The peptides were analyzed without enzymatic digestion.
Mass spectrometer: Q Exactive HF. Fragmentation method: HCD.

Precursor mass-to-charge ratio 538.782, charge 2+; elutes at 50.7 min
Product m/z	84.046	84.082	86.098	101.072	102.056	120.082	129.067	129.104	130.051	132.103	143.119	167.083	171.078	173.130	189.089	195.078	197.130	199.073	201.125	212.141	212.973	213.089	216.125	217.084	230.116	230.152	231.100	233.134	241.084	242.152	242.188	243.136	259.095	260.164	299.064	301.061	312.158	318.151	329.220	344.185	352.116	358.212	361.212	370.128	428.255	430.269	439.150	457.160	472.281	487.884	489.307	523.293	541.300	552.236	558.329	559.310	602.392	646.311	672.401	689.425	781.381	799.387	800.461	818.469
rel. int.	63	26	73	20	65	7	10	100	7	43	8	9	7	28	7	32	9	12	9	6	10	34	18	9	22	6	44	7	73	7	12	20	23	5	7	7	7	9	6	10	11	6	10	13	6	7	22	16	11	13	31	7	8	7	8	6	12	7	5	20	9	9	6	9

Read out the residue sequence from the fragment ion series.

For the precursor at m/z 538.782 in charge state 2+, the neutral mass is 1075.549 Da.

y series, read from the C-terminus, starting from water plus a proton (19.018):
y1 132.103: +113.085 = L/I
y2 260.164: +128.061 = Q
y3 361.212: +101.048 = T
y4 489.307: +128.095 = K
y5 602.392: +113.085 = L/I
y6 689.425: +87.033 = S
y7 818.469: +129.044 = E
From the last y ion to the intact peptide (MH+): 258.09 = a gap consistent with E + E

Partial sequence: [258.09]ESLKTQL. L = Leu or Ile.

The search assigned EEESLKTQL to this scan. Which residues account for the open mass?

EE accounts for the 258.09 gap (calc. 258.085).
The whole peptide comes to 1075.540 Da, against 1075.549 measured.

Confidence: 0.99
Labelled peaks:
  132.103 y1
  260.164 y2
  361.212 y3
  489.307 y4
  602.392 y5
  689.425 y6
  818.469 y7
  259.095 b2
  242.152 y2-H2O
  243.136 y2-NH3
  344.185 y3-NH3
  472.281 y4-NH3
  672.401 y6-NH3
  800.461 y7-H2O
  241.084 b2-H2O
  370.128 b3-H2O
  457.160 b4-H2O
  799.387 b7-H2O
  102.056 a1
  231.100 a2
  173.130 SL-CO internal
  189.089 ES-CO internal
  199.073 ES-H2O internal
  201.125 SL internal
  212.141 KT-H2O internal
  217.084 ES internal
  230.116 TQ internal
  230.152 KT internal
  242.188 LK internal
  329.220 SLK internal
  358.212 KTQ internal
  430.269 SLKT internal
  84.046 imm(E-H2O)
  84.082 imm(K-NH3)
  86.098 imm(L/I)
  101.072 imm(Q)